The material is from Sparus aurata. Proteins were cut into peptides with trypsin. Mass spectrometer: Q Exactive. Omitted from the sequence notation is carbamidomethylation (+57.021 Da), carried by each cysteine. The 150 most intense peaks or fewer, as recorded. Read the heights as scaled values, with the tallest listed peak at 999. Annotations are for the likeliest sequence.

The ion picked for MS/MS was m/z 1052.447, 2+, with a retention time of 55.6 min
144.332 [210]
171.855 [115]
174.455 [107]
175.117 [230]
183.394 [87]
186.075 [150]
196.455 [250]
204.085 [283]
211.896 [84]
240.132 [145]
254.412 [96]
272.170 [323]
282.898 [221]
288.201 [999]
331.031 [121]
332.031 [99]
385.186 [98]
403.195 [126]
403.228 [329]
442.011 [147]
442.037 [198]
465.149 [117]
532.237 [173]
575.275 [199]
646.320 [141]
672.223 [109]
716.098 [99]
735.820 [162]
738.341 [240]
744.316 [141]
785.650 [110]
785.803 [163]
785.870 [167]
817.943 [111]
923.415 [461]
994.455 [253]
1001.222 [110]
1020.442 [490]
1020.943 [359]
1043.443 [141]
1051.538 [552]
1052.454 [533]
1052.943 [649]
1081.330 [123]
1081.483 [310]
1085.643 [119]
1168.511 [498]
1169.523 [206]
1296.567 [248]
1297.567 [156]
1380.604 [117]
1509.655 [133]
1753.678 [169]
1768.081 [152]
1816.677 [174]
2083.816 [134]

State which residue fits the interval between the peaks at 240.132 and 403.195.
The interval measures 163.063 and matches tyrosine (Y), residue mass 163.063.

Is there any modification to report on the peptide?
Yes: cyclisation to pyroglutamate on the N-terminus and oxidation on M6.

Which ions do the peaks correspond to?
175.117 y1, 288.201 y2, 403.228 y3, 575.275 y5, 738.341 y6, 923.415 y8, 994.455 y9, 1081.483 y10, 1168.511 y11, 1296.567 y12, 240.132 b2, 403.195 b3, 532.237 b4, 1816.677 b16, 385.186 b3-18, 744.316 b6-64, 1020.442 p-64^2, 1043.443 p-18^2, 1020.943 p-64^2 isotope, 1169.523 y11 isotope, 1297.567 y12 isotope

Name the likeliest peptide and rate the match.
[Gln->pyro-Glu]-QKYEEM[Oxidation]QSSAGQYGDDLR (near certain, 99%)